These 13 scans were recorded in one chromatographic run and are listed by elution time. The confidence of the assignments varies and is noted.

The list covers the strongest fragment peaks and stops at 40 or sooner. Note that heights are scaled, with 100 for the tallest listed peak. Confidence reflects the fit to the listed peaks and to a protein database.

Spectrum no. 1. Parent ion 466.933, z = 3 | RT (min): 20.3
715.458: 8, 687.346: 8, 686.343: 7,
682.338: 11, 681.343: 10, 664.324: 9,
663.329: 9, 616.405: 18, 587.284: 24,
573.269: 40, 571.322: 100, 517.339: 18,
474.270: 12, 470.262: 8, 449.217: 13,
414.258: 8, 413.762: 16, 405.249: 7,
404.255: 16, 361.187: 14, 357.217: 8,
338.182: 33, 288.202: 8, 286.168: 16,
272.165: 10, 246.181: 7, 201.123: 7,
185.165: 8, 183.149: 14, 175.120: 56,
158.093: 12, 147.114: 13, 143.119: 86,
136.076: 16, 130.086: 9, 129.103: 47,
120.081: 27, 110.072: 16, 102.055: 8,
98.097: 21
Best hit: K[Methyl]EWDLK[Methyl]PIADR
Conf.: 65%
Runners-up: KE[Methyl]WDLK[Methyl]PIADR, 20%
The doubt is over which residue is modified.
Protein: Delta-1-pyrroline-5-carboxylate dehydrogenase, mitochondrial (ALDH4A1, P30038)
Interpreted peaks (best match):
715.458: 8 [?], 687.346: 8 [?], 686.343: 7 [b5],
682.338: 11 [?], 681.343: 10 [?], 664.324: 9 [?],
663.329: 9 [?], 616.405: 18 [?], 587.284: 24 [?],
573.269: 40 [b4], 571.322: 100 [y5], 517.339: 18 [?],
474.270: 12 [y4], 470.262: 8 [?], 449.217: 13 [?],
414.258: 8 [?], 413.762: 16 [y7^2], 405.249: 7 [y7-NH3^2],
404.255: 16 [?], 361.187: 14 [y3], 357.217: 8 [y6^2],
338.182: 33 [?], 288.202: 8 [?], 286.168: 16 [y5^2],
272.165: 10 [b2], 246.181: 7 [?], 201.123: 7 [?],
185.165: 8 [?], 183.149: 14 [?], 175.120: 56 [y1],
158.093: 12 [y1-NH3], 147.114: 13 [?], 143.119: 86 [?],
136.076: 16 [?], 130.086: 9 [?], 129.103: 47 [?],
120.081: 27 [?], 110.072: 16 [?], 102.055: 8 [immonium E],
98.097: 21 [?]

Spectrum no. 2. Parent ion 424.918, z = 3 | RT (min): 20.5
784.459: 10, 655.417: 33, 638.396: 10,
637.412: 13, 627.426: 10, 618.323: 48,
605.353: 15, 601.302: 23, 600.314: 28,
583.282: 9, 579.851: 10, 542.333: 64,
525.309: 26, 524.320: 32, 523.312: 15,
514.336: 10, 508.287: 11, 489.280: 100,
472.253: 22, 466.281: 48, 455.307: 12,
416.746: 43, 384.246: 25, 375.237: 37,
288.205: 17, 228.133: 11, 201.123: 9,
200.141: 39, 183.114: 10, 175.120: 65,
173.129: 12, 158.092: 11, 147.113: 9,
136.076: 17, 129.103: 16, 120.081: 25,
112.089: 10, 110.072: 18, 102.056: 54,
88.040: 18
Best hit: NLK[Dimethyl]ASLENSLR
Conf.: 85%
Elemental formula: C54H97N17O18; Cleavages seen: 8 of 10; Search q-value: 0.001; Protein: Keratin, type I cytoskeletal 18 (KRT18, P05783); Order not shown by the fragments: K3-S5
Interpreted peaks:
784.459: 10 [b7], 655.417: 33 [b6], 638.396: 10 [b6-NH3],
637.412: 13 [b6-H2O], 627.426: 10 [a6], 618.323: 48 [y5],
605.353: 15 [?], 601.302: 23 [y5-NH3], 600.314: 28 [y5-H2O],
583.282: 9 [?], 579.851: 10 [y10^2], 542.333: 64 [b5],
525.309: 26 [b5-NH3], 524.320: 32 [b5-H2O], 523.312: 15 [y9^2],
514.336: 10 [a5], 508.287: 11 [?], 489.280: 100 [y4],
472.253: 22 [y4-NH3], 466.281: 48 [?], 455.307: 12 [?],
416.746: 43 [?], 384.246: 25 [?], 375.237: 37 [y3],
288.205: 17 [y2], 228.133: 11 [b2], 201.123: 9 [int(SL)],
200.141: 39 [a2], 183.114: 10 [int(SL-H2O)], 175.120: 65 [y1],
173.129: 12 [int(SL-CO)], 158.092: 11 [y1-NH3], 147.113: 9 [?],
136.076: 17 [?], 129.103: 16 [?], 120.081: 25 [?],
112.089: 10 [immonium R-NH3], 110.072: 18 [?], 102.056: 54 [immonium E],
88.040: 18 [?]

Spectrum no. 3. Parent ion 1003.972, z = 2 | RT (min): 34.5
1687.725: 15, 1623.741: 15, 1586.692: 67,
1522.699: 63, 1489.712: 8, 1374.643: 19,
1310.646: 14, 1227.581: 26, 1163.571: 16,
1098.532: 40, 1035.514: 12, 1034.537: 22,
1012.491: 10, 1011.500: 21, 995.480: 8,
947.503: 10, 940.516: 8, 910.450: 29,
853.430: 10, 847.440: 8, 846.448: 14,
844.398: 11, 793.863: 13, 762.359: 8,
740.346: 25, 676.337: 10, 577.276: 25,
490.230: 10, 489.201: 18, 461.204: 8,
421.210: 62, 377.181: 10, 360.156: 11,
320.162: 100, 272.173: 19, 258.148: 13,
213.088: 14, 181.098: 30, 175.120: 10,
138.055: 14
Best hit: YK[Formyl]TPDFESTGLYSAM[Oxidation]PR
Conf.: 75%
Runners-up: [Formyl]-YKTPDFESTGLYSAM[Oxidation]PR, 10%
The doubt is over which residue is modified.
Protein: Glycine amidinotransferase, mitochondrial (GATM, P50440)
Interpreted peaks (best match):
1687.725: 15 [?], 1623.741: 15 [?], 1586.692: 67 [?],
1522.699: 63 [?], 1489.712: 8 [?], 1374.643: 19 [y12],
1310.646: 14 [y12-CH4SO], 1227.581: 26 [y11], 1163.571: 16 [y11-CH4SO],
1098.532: 40 [y10], 1035.514: 12 [?], 1034.537: 22 [y10-CH4SO],
1012.491: 10 [?], 1011.500: 21 [y9], 995.480: 8 [?],
947.503: 10 [y9-CH4SO], 940.516: 8 [?], 910.450: 29 [y8],
853.430: 10 [y7], 847.440: 8 [?], 846.448: 14 [y8-CH4SO],
844.398: 11 [y15^2], 793.863: 13 [y14^2], 762.359: 8 [?],
740.346: 25 [y6], 676.337: 10 [?], 577.276: 25 [y5],
490.230: 10 [?], 489.201: 18 [int(PDFE)], 461.204: 8 [int(TPDF)],
421.210: 62 [b3], 377.181: 10 [?], 360.156: 11 [int(PDF)],
320.162: 100 [b2], 272.173: 19 [y2], 258.148: 13 [int(K[Formyl]T)],
213.088: 14 [int(PD)], 181.098: 30 [?], 175.120: 10 [y1],
138.055: 14 [?]

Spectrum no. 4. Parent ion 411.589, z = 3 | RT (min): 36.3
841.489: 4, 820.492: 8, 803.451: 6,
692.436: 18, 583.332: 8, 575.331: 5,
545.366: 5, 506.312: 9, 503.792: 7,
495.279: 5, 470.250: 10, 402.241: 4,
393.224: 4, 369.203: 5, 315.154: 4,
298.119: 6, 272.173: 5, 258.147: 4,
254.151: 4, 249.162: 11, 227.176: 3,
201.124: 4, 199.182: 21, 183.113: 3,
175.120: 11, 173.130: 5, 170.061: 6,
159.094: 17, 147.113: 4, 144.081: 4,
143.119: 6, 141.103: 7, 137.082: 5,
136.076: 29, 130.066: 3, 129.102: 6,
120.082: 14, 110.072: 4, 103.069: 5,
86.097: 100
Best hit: IIWQFIK[Dimethyl]EK
Conf.: 90%
Elemental formula: C62H97N13O13; Cleavages seen: 5 of 8; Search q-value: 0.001; Protein: Isocitrate dehydrogenase [NADP], mitochondrial (IDH2, P48735); Order not shown by the fragments: I6-E8
Interpreted peaks:
841.489: 4 [?], 820.492: 8 [y6], 803.451: 6 [?],
692.436: 18 [y5], 583.332: 8 [?], 575.331: 5 [?],
545.366: 5 [y4], 506.312: 9 [?], 503.792: 7 [y7^2],
495.279: 5 [y7-NH3^2], 470.250: 10 [?], 402.241: 4 [y6-NH3^2],
393.224: 4 [?], 369.203: 5 [?], 315.154: 4 [?],
298.119: 6 [?], 272.173: 5 [?], 258.147: 4 [y2-H2O],
254.151: 4 [?], 249.162: 11 [?], 227.176: 3 [b2],
201.124: 4 [?], 199.182: 21 [a2], 183.113: 3 [?],
175.120: 11 [?], 173.130: 5 [?], 170.061: 6 [?],
159.094: 17 [immonium W], 147.113: 4 [y1], 144.081: 4 [?],
143.119: 6 [?], 141.103: 7 [?], 137.082: 5 [?],
136.076: 29 [?], 130.066: 3 [?], 129.102: 6 [y1-H2O],
120.082: 14 [immonium F], 110.072: 4 [?], 103.069: 5 [?],
86.097: 100 [immonium L/I]

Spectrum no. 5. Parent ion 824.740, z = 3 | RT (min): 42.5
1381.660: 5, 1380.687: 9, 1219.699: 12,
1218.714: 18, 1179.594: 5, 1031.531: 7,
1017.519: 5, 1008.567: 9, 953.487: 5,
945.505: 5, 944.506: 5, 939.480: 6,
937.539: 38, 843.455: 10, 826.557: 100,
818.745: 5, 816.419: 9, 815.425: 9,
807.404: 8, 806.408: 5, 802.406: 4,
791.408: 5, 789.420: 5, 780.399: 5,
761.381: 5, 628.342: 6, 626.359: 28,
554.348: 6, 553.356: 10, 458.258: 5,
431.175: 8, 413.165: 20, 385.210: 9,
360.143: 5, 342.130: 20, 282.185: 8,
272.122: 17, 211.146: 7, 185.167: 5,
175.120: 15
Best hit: [Carbamidomethyl]-VDLFYLHM[Oxidation]PDHSTPVEETLR
Conf.: 35%
Interpreted peaks:
1381.660: 5 [?], 1380.687: 9 [y12], 1219.699: 12 [?],
1218.714: 18 [?], 1179.594: 5 [?], 1031.531: 7 [y9],
1017.519: 5 [?], 1008.567: 9 [?], 953.487: 5 [?],
945.505: 5 [y8 isotope], 944.506: 5 [y8], 939.480: 6 [?],
937.539: 38 [?], 843.455: 10 [y7], 826.557: 100 [?],
818.745: 5 [prec-H2O^3], 816.419: 9 [?], 815.425: 9 [?],
807.404: 8 [?], 806.408: 5 [?], 802.406: 4 [?],
791.408: 5 [?], 789.420: 5 [?], 780.399: 5 [?],
761.381: 5 [?], 628.342: 6 [?], 626.359: 28 [?],
554.348: 6 [?], 553.356: 10 [?], 458.258: 5 [?],
431.175: 8 [?], 413.165: 20 [?], 385.210: 9 [b3],
360.143: 5 [?], 342.130: 20 [?], 282.185: 8 [?],
272.122: 17 [b2], 211.146: 7 [?], 185.167: 5 [?],
175.120: 15 [y1]

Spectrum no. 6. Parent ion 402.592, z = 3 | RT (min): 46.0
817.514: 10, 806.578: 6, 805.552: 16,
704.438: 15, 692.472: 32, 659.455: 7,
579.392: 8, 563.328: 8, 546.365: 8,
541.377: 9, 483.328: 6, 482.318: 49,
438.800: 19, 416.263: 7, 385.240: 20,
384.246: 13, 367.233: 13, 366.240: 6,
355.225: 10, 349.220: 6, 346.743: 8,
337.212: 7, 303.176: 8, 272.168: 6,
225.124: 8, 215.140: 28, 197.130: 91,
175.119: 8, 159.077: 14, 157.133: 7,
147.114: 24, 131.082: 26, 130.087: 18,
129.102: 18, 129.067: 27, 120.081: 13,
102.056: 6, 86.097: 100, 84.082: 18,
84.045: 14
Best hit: EISAILK[Dimethyl]YLK
Conf.: 85%
Elemental formula: C58H100N12O15; Cleavages seen: 6 of 9; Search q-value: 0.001; Protein: Carboxymethylenebutenolidase homolog (CMBL, Q96DG6); Order not shown by the fragments: E1-I2, K7-L9
Interpreted peaks:
817.514: 10 [?], 806.578: 6 [?], 805.552: 16 [y6],
704.438: 15 [?], 692.472: 32 [y5], 659.455: 7 [?],
579.392: 8 [y4], 563.328: 8 [?], 546.365: 8 [int(ILK[Dimethyl]Y)],
541.377: 9 [?], 483.328: 6 [?], 482.318: 49 [y8^2],
438.800: 19 [y7^2], 416.263: 7 [?], 385.240: 20 [?],
384.246: 13 [?], 367.233: 13 [?], 366.240: 6 [?],
355.225: 10 [?], 349.220: 6 [?], 346.743: 8 [y5^2],
337.212: 7 [?], 303.176: 8 [?], 272.168: 6 [?],
225.124: 8 [b2-H2O], 215.140: 28 [a2], 197.130: 91 [?],
175.119: 8 [?], 159.077: 14 [int(SA)], 157.133: 7 [?],
147.114: 24 [y1], 131.082: 26 [int(SA-CO)], 130.087: 18 [y1-NH3],
129.102: 18 [y1-H2O], 129.067: 27 [?], 120.081: 13 [?],
102.056: 6 [a1], 86.097: 100 [immonium L/I], 84.082: 18 [immonium K-NH3],
84.045: 14 [immonium E-H2O]

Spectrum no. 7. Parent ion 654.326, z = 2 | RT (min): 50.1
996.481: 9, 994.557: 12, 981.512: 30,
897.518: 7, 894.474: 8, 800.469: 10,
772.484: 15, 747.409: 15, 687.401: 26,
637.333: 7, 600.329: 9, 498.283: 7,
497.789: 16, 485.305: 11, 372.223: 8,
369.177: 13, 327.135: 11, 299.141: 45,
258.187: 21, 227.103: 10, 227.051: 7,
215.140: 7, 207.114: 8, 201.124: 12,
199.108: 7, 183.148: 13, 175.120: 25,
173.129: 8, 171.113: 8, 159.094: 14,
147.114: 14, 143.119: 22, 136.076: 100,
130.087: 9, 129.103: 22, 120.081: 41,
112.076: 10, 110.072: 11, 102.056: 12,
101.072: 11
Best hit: not identified

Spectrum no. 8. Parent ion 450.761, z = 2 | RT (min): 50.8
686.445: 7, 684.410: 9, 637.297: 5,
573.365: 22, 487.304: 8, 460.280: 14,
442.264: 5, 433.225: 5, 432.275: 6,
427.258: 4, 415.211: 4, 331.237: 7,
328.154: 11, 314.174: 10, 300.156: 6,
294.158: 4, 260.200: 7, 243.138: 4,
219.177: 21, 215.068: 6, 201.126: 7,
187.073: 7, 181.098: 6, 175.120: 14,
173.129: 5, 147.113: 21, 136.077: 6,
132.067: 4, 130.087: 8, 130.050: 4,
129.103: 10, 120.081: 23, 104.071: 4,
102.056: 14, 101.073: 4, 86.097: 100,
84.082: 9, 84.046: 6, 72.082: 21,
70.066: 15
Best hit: [Formyl]-GELLEAIK
Conf.: 85%
Elemental formula: C40H69N9O14; Cleavages seen: 6 of 7; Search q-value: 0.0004; Protein: Superoxide dismutase [Mn], mitochondrial (SOD2, P04179); Order not shown by the fragments: G1-E2
Interpreted peaks:
686.445: 7 [y6], 684.410: 9 [?], 637.297: 5 [?],
573.365: 22 [y5], 487.304: 8 [?], 460.280: 14 [y4],
442.264: 5 [y4-H2O], 433.225: 5 [?], 432.275: 6 [?],
427.258: 4 [int(LLEA)], 415.211: 4 [?], 331.237: 7 [y3],
328.154: 11 [b3], 314.174: 10 [int(LEA)], 300.156: 6 [a3],
294.158: 4 [?], 260.200: 7 [y2], 243.138: 4 [int(EL)],
219.177: 21 [?], 215.068: 6 [b2], 201.126: 7 [?],
187.073: 7 [a2], 181.098: 6 [?], 175.120: 14 [?],
173.129: 5 [?], 147.113: 21 [y1], 136.077: 6 [?],
132.067: 4 [?], 130.087: 8 [y1-NH3], 130.050: 4 [?],
129.103: 10 [y1-H2O], 120.081: 23 [?], 104.071: 4 [?],
102.056: 14 [immonium E], 101.073: 4 [?], 86.097: 100 [immonium L/I],
84.082: 9 [immonium K-NH3], 84.046: 6 [immonium E-H2O], 72.082: 21 [?],
70.066: 15 [?]

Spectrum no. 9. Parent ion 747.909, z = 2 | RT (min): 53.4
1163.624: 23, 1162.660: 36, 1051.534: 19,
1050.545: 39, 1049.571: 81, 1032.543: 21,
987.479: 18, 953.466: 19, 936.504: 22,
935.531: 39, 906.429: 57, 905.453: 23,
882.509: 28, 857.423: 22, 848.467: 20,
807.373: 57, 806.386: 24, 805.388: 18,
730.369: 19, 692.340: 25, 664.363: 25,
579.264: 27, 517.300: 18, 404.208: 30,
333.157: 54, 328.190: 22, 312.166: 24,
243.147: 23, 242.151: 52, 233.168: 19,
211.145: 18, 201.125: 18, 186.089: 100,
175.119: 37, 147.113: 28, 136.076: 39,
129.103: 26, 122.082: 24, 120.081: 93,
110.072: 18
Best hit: none found

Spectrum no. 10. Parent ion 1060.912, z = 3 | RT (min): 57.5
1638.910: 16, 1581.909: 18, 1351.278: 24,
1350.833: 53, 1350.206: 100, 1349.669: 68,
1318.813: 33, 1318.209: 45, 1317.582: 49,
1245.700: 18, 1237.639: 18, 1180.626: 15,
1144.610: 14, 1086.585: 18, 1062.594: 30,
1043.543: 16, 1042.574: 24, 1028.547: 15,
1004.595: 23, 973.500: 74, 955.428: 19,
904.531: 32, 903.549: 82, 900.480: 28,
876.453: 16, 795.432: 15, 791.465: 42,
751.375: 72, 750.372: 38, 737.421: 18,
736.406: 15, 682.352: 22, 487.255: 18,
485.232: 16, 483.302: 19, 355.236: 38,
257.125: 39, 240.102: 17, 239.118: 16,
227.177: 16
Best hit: LIQQPQNASM[Oxidation]FVNRPALGILPPENFVE[Methyl]K
Conf.: 15%
Runners-up: LIQQPQNASM[Oxidation]FVNRPALGILPPE[Methyl]NFVEK, 15%
The doubt is over which residue is modified.
Interpreted peaks (best match):
1638.910: 16 [?], 1581.909: 18 [?], 1351.278: 24 [?],
1350.833: 53 [?], 1350.206: 100 [?], 1349.669: 68 [?],
1318.813: 33 [?], 1318.209: 45 [?], 1317.582: 49 [?],
1245.700: 18 [?], 1237.639: 18 [?], 1180.626: 15 [?],
1144.610: 14 [y20^2], 1086.585: 18 [y9], 1062.594: 30 [?],
1043.543: 16 [?], 1042.574: 24 [?], 1028.547: 15 [?],
1004.595: 23 [?], 973.500: 74 [y8], 955.428: 19 [?],
904.531: 32 [?], 903.549: 82 [?], 900.480: 28 [?],
876.453: 16 [y7], 795.432: 15 [?], 791.465: 42 [?],
751.375: 72 [?], 750.372: 38 [?], 737.421: 18 [?],
736.406: 15 [?], 682.352: 22 [?], 487.255: 18 [y8^2],
485.232: 16 [?], 483.302: 19 [b4], 355.236: 38 [b3],
257.125: 39 [?], 240.102: 17 [?], 239.118: 16 [?],
227.177: 16 [b2]

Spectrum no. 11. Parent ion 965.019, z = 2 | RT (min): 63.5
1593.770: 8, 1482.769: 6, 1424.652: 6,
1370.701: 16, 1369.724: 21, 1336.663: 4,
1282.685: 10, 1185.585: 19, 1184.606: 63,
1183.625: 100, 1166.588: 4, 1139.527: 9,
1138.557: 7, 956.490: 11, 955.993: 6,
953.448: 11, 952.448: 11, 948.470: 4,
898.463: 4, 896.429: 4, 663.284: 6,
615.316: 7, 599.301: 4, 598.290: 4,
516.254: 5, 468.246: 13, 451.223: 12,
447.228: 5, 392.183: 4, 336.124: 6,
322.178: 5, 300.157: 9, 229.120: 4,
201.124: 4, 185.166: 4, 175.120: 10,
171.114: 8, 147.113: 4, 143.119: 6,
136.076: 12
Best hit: GLEFLSVPSTYYK[Formyl]QLR
Conf.: 75%
Interpreted peaks:
1593.770: 8 [?], 1482.769: 6 [y12], 1424.652: 6 [?],
1370.701: 16 [?], 1369.724: 21 [y11], 1336.663: 4 [?],
1282.685: 10 [y10], 1185.585: 19 [?], 1184.606: 63 [?],
1183.625: 100 [y9], 1166.588: 4 [y9-NH3], 1139.527: 9 [?],
1138.557: 7 [?], 956.490: 11 [prec-NH3^2], 955.993: 6 [prec-H2O^2],
953.448: 11 [?], 952.448: 11 [?], 948.470: 4 [?],
898.463: 4 [y6], 896.429: 4 [?], 663.284: 6 [?],
615.316: 7 [?], 599.301: 4 [?], 598.290: 4 [?],
516.254: 5 [?], 468.246: 13 [?], 451.223: 12 [?],
447.228: 5 [b4], 392.183: 4 [?], 336.124: 6 [?],
322.178: 5 [?], 300.157: 9 [b3], 229.120: 4 [?],
201.124: 4 [int(LS)], 185.166: 4 [?], 175.120: 10 [y1],
171.114: 8 [b2], 147.113: 4 [?], 143.119: 6 [a2],
136.076: 12 [immonium Y]

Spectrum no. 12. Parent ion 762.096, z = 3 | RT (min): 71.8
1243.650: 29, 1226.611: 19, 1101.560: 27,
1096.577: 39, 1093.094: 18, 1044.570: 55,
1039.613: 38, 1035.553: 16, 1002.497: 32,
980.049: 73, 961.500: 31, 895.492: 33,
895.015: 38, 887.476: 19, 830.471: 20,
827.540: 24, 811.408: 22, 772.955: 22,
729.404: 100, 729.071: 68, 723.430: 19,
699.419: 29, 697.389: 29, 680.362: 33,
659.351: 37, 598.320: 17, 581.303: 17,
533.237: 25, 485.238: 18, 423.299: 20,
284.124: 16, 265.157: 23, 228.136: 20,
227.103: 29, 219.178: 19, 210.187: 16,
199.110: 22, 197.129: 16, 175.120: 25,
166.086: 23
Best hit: VPEGLEDVSK[Dimethyl]YPDLIAELLR
Conf.: 40%
Interpreted peaks:
1243.650: 29 [?], 1226.611: 19 [?], 1101.560: 27 [?],
1096.577: 39 [?], 1093.094: 18 [y19^2], 1044.570: 55 [y18^2],
1039.613: 38 [y9], 1035.553: 16 [y18-H2O^2], 1002.497: 32 [?],
980.049: 73 [y17^2], 961.500: 31 [?], 895.492: 33 [?],
895.015: 38 [?], 887.476: 19 [?], 830.471: 20 [y14^2],
827.540: 24 [y7], 811.408: 22 [?], 772.955: 22 [y13^2],
729.404: 100 [y19^3 isotope], 729.071: 68 [y19^3], 723.430: 19 [y12^2],
699.419: 29 [?], 697.389: 29 [?], 680.362: 33 [?],
659.351: 37 [?], 598.320: 17 [?], 581.303: 17 [?],
533.237: 25 [?], 485.238: 18 [?], 423.299: 20 [?],
284.124: 16 [int(PEG)], 265.157: 23 [?], 228.136: 20 [?],
227.103: 29 [?], 219.178: 19 [?], 210.187: 16 [?],
199.110: 22 [?], 197.129: 16 [b2], 175.120: 25 [y1],
166.086: 23 [?]

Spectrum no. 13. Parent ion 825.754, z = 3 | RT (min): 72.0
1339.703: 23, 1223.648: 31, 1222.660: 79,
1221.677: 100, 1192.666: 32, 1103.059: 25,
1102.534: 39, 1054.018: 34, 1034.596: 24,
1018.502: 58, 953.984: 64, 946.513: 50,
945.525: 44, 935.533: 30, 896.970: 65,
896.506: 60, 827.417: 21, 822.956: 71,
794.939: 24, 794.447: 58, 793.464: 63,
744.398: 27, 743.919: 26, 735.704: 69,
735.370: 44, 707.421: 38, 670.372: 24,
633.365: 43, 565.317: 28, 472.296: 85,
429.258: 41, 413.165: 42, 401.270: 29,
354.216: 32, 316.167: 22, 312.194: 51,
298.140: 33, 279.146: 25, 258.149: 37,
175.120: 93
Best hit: VGDPAEDFGTFFSAVIDAK[Dimethyl]SFAR
Conf.: 85%
Elemental formula: C114H167N27O35; Cleavages seen: 12 of 22; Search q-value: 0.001; Protein: Delta-1-pyrroline-5-carboxylate dehydrogenase, mitochondrial (ALDH4A1, P30038); Order not shown by the fragments: V1-D3, D7-F8, G9-T10, S13-A14, I16-D17, A18-A22
Interpreted peaks:
1339.703: 23 [?], 1223.648: 31 [?], 1222.660: 79 [?],
1221.677: 100 [?], 1192.666: 32 [y11], 1103.059: 25 [?],
1102.534: 39 [y20^2], 1054.018: 34 [y19^2], 1034.596: 24 [y9],
1018.502: 58 [y18^2], 953.984: 64 [y17^2], 946.513: 50 [?],
945.525: 44 [?], 935.533: 30 [y8], 896.970: 65 [?],
896.506: 60 [?], 827.417: 21 [?], 822.956: 71 [y15^2],
794.939: 24 [?], 794.447: 58 [?], 793.464: 63 [?],
744.398: 27 [?], 743.919: 26 [y13^2], 735.704: 69 [y20^3 isotope],
735.370: 44 [y20^3], 707.421: 38 [y6], 670.372: 24 [y12^2],
633.365: 43 [?], 565.317: 28 [?], 472.296: 85 [?],
429.258: 41 [?], 413.165: 42 [int(DPAE)], 401.270: 29 [?],
354.216: 32 [y6^2], 316.167: 22 [?], 312.194: 51 [?],
298.140: 33 [int(PAE)], 279.146: 25 [?], 258.149: 37 [?],
175.120: 93 [y1]

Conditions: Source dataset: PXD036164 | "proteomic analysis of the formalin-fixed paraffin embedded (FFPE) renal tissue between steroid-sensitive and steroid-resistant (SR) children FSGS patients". This sample is of Homo sapiens origin. Sample details: material: kidney biopsy, formalin-fixed paraffin-embedded; clinical group: focal segmental glomerulosclerosis (children). Digested with trypsin. Acquisition: HCD on Q Exactive HF.